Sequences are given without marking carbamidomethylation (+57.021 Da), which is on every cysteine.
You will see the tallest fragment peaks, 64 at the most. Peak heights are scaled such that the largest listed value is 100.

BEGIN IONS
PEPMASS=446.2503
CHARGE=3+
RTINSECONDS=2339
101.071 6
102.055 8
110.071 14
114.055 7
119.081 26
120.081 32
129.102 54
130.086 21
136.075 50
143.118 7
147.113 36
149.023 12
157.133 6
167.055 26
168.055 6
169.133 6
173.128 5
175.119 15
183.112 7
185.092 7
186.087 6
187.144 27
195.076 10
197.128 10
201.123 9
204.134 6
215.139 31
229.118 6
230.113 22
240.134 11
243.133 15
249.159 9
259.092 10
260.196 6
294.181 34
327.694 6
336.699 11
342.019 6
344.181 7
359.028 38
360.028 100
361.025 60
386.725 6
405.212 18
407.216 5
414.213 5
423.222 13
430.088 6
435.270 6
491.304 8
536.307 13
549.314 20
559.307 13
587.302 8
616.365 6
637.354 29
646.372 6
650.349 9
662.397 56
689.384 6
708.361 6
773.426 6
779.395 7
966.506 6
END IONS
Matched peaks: 147.113 y1, 294.181 y2, 423.222 y3, 536.307 y4, 637.354 y5, 966.506 y8, 243.133 b2, 587.302 b5, 129.102 y1-H2O, 130.086 y1-NH3, 405.212 y3-H2O, 215.139 a2, 559.307 a5, 344.181 internal TLE, 102.055 immonium E, 120.081 immonium F
Putative peptide: IEKDTITLEFK (confidence 0.99)
PTMs: none; Explained intensity: 32%; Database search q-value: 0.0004

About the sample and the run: This sample is of Actinia fragacea origin. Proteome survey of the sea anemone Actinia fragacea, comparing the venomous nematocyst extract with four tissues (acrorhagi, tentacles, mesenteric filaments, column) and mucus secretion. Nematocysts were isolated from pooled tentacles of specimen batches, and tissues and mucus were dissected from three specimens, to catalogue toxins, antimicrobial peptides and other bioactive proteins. Recorded for this sample: extract: SDT buffer protein extract, trypsin digest. The proteins underwent trypsin digestion. Run on Q Exactive HF.